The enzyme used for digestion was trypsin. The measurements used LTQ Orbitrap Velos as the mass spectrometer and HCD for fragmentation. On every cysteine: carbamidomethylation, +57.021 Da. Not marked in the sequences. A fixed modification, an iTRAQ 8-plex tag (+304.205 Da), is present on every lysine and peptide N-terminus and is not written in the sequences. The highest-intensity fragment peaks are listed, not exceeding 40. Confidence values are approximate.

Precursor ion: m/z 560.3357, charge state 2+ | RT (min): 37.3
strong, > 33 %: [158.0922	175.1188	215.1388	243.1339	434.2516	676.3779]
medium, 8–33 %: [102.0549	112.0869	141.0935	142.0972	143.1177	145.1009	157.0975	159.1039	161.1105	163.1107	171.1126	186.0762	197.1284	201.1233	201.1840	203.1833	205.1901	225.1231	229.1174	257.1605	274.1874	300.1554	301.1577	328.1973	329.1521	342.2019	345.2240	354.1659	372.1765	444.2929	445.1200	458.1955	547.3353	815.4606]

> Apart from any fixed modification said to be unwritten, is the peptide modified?
Nope.

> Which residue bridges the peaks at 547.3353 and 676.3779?
The gap is 129.0426, which matches glutamate (E), residue mass 129.0426.

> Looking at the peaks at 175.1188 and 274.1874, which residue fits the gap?
The residue mass of valine (V) is 99.0684, which matches the gap of 99.0686.

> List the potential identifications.
ELEVAVR - 99%

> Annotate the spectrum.
102.0549 -> Imm-E, 112.0869 -> Imm-R-NH3, 143.1177 -> internal-VA-CO, 158.0922 -> y1-NH3, 171.1126 -> internal-VA, 175.1188 -> y1, 201.1233 -> internal-EV-CO, 215.1388 -> internal-LE-CO, 225.1231 -> internal-LE-H2O, 229.1174 -> internal-EV, 243.1339 -> internal-LE, 257.1605 -> y2-NH3, 274.1874 -> y2, 300.1554 -> internal-EVA, 328.1973 -> y3-NH3, 342.2019 -> internal-LEV, 345.2240 -> y3, 434.2516 -> b1, 444.2929 -> y4, 547.3353 -> b2, 676.3779 -> b3

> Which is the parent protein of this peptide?
Plasma alpha-L-fucosidase (Fuca2, Q6AYS4, Rattus norvegicus), residues 156 to 162.

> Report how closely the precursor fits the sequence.
theoretical_mz=560.3374; error=-3.0 ppm.